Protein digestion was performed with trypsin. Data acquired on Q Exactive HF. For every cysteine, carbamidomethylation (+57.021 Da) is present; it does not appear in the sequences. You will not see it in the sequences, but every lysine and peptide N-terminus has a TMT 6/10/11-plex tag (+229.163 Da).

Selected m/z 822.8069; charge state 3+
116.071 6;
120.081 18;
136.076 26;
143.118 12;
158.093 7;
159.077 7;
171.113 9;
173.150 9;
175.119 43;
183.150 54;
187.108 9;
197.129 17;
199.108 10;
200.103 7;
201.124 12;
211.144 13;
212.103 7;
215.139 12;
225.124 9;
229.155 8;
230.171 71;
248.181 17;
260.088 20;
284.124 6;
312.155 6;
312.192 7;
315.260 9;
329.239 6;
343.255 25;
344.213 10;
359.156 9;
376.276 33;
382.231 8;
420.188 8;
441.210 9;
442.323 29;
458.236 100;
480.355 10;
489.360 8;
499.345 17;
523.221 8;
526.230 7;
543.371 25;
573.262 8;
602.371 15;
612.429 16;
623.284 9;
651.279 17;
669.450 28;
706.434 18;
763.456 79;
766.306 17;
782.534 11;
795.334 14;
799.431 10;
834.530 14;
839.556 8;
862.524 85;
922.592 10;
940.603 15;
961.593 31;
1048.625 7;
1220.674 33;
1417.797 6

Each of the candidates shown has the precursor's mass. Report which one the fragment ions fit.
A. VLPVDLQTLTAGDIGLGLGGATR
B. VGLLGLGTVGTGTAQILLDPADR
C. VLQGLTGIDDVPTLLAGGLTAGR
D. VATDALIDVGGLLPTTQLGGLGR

B fits best. Per candidate, the matched b and y ions number 3 for A, 11 for B, 3 for C and 2 for D.

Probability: 0.98
Ions assigned: 175.12 y1+; 458.24 y4+; 573.26 y5+; 799.43 y7+; 329.24 b1+; 499.35 b3+; 612.43 b4+; 669.45 b5+; 782.53 b6+; 839.56 b7+; 940.60 b8+; 158.09 y1-NH3+; 441.21 y4-NH3+; 922.59 b8-H2O+; 284.12 DPA internal; 230.17 intact tag